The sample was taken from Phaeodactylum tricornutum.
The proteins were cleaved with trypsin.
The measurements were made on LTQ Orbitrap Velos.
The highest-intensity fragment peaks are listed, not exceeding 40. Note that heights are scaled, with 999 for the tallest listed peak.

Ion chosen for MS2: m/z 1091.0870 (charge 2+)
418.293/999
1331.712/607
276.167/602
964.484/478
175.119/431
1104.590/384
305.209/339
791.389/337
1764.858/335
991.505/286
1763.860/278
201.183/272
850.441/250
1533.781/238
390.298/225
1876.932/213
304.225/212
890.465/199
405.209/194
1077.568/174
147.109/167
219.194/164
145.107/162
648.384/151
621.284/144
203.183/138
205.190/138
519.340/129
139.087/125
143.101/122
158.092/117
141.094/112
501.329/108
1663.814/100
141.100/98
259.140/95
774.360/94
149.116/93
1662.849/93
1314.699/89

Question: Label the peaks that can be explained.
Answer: 175.119 [y1 +R], 276.167 [y2 +T], 405.209 [y3 +Q(+0.98)], 621.284 [y5 +SE], 791.389 [y7 +GL], 890.465 [y8 +V], 991.505 [y9 +T], 1104.590 [y10 +L], 1331.712 [y12 +NI], 1533.781 [y14 +SD], 1662.849 [y15 +E], 1763.860 [y16 +T], 418.293 [b1 +(+304.21)-I], 519.340 [b2 +T], 648.384 [b3 +E], 850.441 [b5 +SD], 964.484 [b6 +N], 1077.568 [b7 +I], 158.092 [y1-NH3], 259.140 [y2-NH3], 774.360 [y7-NH3], 1314.699 [y12-NH3], 501.329 [b2-H2O], 390.298 [a1], 1764.858 [y16 iso1]

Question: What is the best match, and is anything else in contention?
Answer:
1. (+304.21)-ITESDNILTVGLSEQ(+0.98)TR | 0.99

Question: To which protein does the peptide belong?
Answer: Large ribosomal subunit protein uL6c (rpl6, A0T0J3), residues 43 to 59.

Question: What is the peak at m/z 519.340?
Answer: The signal at m/z 519.340 corresponds to b2, namely the first 2 residues (IT), charge 1+.